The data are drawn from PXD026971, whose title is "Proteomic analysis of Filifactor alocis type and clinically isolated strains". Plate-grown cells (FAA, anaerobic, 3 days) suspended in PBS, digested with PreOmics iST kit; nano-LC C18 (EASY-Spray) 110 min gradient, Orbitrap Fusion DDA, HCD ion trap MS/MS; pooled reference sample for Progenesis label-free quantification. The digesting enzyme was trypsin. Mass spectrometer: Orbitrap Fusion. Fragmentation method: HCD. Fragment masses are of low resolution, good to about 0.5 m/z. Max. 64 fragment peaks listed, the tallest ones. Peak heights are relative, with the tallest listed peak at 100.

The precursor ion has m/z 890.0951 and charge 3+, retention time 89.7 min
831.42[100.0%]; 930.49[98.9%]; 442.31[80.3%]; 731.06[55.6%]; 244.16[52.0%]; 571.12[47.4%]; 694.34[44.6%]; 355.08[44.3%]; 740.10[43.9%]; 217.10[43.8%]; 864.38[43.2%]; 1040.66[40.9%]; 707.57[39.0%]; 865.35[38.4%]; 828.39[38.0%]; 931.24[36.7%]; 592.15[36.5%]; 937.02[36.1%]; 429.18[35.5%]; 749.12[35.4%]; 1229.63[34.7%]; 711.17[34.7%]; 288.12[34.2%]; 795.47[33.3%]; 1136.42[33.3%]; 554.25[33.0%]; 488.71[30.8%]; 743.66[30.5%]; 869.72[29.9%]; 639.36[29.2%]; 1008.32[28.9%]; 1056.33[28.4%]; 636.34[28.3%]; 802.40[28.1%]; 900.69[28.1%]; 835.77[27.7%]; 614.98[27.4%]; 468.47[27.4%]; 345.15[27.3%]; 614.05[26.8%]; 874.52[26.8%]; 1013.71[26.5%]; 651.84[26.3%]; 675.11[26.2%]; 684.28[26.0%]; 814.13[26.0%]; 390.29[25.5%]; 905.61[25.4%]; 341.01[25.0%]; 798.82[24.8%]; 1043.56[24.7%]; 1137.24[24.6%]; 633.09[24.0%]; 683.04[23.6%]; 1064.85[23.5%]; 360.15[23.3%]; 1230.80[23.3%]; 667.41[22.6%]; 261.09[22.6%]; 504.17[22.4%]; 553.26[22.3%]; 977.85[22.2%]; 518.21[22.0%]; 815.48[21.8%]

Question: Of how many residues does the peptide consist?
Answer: The peptide is 24 residues long.

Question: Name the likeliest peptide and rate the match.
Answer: M(ox)LEMANTEAETTTGEIVFIEPTPK (prob. 90%) / MLEM(ox)ANTEAETTTGEIVFIEPTPK (prob. 5%)
The peaks do not settle the modification site.

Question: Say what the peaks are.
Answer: y2 244.16 | b2 261.09 | y3 345.15 | y4 442.31 | b9 2+ or b4-NH3 504.17 | y5-H2O 553.26 | y5 571.12 | b5 592.15 | y6-NH3 667.41 | y6 684.28 | b14 2+ 749.12 | y7 831.42 | b16 2+ 869.72 | y8 930.49 | y17 2+ 931.24 | b19-H2O 2+ 1040.66 | y9 1043.56 | b10 1136.42 | b10 isotope 1137.24 | y11 1229.63 | y11 isotope 1230.80

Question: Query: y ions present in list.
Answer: y2, y3, y4, y5, y6, y7, y8, y9, y11 and y17.

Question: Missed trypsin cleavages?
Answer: The peptide contains none.

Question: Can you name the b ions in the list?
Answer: b2, b5, b10, b14 and b16.

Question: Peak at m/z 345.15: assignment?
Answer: m/z 345.15: y3, the last 3 residues (TPK), charge 1+.